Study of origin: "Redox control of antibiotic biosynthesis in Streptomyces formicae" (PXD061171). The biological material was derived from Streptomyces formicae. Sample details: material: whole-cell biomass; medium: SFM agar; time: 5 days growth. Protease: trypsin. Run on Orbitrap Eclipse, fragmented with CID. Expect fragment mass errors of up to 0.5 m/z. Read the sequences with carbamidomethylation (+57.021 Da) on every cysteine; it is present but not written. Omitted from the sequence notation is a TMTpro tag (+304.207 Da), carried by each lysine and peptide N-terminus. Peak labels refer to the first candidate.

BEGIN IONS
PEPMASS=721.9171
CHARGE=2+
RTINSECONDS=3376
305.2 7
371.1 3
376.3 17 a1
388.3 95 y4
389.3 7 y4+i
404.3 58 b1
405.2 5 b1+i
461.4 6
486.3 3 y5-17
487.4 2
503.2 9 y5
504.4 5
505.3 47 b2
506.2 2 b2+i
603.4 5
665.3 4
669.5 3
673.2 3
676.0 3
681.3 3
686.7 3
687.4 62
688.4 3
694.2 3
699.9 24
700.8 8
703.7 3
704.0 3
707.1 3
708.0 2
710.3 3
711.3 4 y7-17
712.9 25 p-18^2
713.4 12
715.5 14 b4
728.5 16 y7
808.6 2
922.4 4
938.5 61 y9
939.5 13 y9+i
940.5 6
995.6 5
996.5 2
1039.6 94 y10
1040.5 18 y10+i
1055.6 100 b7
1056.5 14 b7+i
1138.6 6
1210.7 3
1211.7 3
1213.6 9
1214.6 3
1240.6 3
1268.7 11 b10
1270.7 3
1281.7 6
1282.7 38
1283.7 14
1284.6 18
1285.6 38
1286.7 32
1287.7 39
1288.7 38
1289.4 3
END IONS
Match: VTPLPQDGGVR
Confidence: near certain, 99%
Modifications: only the fixed ones; Molecular formula: C57[13C]7H108N16[15N]2O19; Monoisotopic mass: 1441.8214 Da; Matched intensity: 58%; Bonds covered: 6 of 10; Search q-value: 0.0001; From protein: DUF3367 domain-containing protein (KY5_2492, A0A291Q6U7); Residues the ladder does not order: P3-L4, P5-Q6, G8-V10